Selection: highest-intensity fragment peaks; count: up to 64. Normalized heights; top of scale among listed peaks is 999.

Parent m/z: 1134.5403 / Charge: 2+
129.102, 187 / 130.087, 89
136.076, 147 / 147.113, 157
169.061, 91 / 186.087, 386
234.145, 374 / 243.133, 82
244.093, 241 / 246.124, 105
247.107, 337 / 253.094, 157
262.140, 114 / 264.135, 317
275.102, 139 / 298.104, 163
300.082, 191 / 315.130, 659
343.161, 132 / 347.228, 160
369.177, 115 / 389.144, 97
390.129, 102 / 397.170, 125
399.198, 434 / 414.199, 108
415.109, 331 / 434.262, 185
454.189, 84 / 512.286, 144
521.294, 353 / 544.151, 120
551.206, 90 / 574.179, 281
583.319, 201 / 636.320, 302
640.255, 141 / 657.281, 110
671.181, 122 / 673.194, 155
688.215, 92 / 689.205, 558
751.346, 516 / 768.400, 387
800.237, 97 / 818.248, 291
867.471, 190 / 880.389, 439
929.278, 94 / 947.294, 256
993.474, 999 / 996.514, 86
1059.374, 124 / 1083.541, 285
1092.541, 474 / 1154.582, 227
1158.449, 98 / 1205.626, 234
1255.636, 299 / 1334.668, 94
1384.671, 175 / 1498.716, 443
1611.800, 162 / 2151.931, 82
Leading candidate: ANEVGDAINETASEVGQAIHDK
Conf.: 99%
Formula: C93H150N28O38 | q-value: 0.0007 | Observed mass: 2267.066 Da | Order not fixed by the main ion series: A1-N2, G5-A7, G16-Q17
Peak annotations: 129.102 y1-H2O | 130.087 y1-NH3 | 147.113 y1 | 169.061 b2-NH3 | 186.087 b2 | 244.093 int. GDA | 262.140 y2 | 298.104 b3-NH3 | 315.130 b3 | 343.161 int. NEV | 397.170 b4-NH3 | 399.198 y3 | 414.199 b4 | 454.189 b5-NH3 | 512.286 y4 | 583.319 y5 | 640.255 b7-NH3 | 657.281 b7 | 768.400 y7 | 867.471 y8 | 996.514 y9 | 1083.541 y10 | 1154.582 y11 | 1255.636 y12 | 1384.671 y13 | 1498.716 y14 | 1611.800 y15

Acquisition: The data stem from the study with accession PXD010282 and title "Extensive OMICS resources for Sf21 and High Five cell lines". Species in the dataset: Spodoptera frugiperda and Trichoplusia ni. Experimental condition: strain: Sf21; material: cells; extract: tryptic peptides, high pH reversed-phase prefractionated; method: MaxQuant Andromeda peak list, HCD FTMS. Protein cleavage by trypsin. Processing: isotope clusters collapsed and converted to charge 1; other peaks left as measured.